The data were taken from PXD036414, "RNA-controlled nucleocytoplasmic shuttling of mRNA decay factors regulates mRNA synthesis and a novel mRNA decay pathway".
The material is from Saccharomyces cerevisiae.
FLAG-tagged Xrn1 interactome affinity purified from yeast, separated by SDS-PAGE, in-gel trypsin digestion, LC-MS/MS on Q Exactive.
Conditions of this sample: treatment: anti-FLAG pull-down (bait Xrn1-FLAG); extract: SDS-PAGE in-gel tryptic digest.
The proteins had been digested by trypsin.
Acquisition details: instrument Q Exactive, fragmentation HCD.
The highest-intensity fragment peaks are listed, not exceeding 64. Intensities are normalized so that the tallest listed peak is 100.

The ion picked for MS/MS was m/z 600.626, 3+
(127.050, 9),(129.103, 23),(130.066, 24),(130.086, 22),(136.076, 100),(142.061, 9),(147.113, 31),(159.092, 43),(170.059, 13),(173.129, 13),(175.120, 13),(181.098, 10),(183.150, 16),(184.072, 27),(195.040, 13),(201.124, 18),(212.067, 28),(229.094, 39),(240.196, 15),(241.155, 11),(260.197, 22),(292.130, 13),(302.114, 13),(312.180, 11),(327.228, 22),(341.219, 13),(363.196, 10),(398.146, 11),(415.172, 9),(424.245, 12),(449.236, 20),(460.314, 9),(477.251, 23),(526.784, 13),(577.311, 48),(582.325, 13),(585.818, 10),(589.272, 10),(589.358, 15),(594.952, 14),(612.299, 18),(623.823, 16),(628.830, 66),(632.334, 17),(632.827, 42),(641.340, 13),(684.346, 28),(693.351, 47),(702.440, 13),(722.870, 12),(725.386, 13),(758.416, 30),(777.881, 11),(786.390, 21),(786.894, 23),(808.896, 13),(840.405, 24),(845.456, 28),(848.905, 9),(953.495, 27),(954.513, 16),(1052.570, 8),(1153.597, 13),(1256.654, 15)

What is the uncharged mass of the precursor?
In daltons, 1798.856, from (m/z − 1.00728) × 3.

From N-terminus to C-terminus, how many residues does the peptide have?
It contains 15 residues.

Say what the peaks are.
y1: 147.11
y2: 260.20
y4: 460.31
y5: 589.36
y6: 702.44
y11: 1256.65
y11(2+): 628.83
y12(2+): 693.35
y13(2+): 786.39
b2: 229.09
b3: 415.17
y1-H2O: 129.10
y1-NH3: 130.09
y12-H2O(2+): 684.35
y13-NH3(2+): 777.88
b2-NH3: 212.07
b3-NH3: 398.15
prec-NH3(3+): 594.95
imm(W): 159.09
y13(2+) isotope: 786.89

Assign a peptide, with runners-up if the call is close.
NNWESTNDHIESIIK - very high

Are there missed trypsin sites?
Count: 0.

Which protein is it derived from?
Endonuclease CUE2 (CUE2, P36075), residues 120 to 134.

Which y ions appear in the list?
y1, y2, y4, y5, y6, y11, y12 and y13.